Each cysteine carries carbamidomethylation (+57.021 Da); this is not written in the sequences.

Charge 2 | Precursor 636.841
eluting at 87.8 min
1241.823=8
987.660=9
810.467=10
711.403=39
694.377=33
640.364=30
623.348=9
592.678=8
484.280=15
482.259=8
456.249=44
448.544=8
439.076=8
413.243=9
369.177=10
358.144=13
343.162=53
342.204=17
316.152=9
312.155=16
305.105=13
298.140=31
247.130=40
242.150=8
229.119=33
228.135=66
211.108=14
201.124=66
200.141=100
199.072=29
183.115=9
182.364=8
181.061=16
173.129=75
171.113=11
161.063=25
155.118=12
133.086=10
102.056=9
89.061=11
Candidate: NLDLLAAVESLD [0.99]
Bond coverage: 7 of 11 | Protein: Aldehyde dehydrogenase (SMACR_08869, A0A8S8ZEQ2) | Cleavage: one end was not made by the enzyme
Identified fragments:
1241.823=8 [?]
987.660=9 [?]
810.467=10 [b8]
711.403=39 [b7]
694.377=33 [b7-17]
640.364=30 [b6]
623.348=9 [b6-17]
592.678=8 [?]
484.280=15 [?]
482.259=8 [?]
456.249=44 [b4]
448.544=8 [?]
439.076=8 [?]
413.243=9 [int(DLLA)]
369.177=10 [?]
358.144=13 [?]
343.162=53 [b3]
342.204=17 [int(LDL)]
316.152=9 [y3-18]
312.155=16 [?]
305.105=13 [?]
298.140=31 [?]
247.130=40 [y2]
242.150=8 [int(AAV)]
229.119=33 [y2-18]
228.135=66 [b2]
211.108=14 [b2-17]
201.124=66 [int(SL)]
200.141=100 [a2]
199.072=29 [?]
183.115=9 [int(SL-18)]
182.364=8 [?]
181.061=16 [?]
173.129=75 [int(SL-28)]
171.113=11 [int(AV)]
161.063=25 [?]
155.118=12 [?]
133.086=10 [?]
102.056=9 [E immonium]
89.061=11 [?]

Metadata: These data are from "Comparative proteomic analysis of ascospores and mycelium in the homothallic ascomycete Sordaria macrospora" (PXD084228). The sample was obtained from Sordaria macrospora. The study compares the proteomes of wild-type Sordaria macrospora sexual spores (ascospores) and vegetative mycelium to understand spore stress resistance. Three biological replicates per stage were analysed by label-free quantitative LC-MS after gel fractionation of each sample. Recorded for this sample: genotype: wild type; medium: SWG medium. The protease used was trypsin. Spectra were recorded on Q Exactive HF using HCD fragmentation.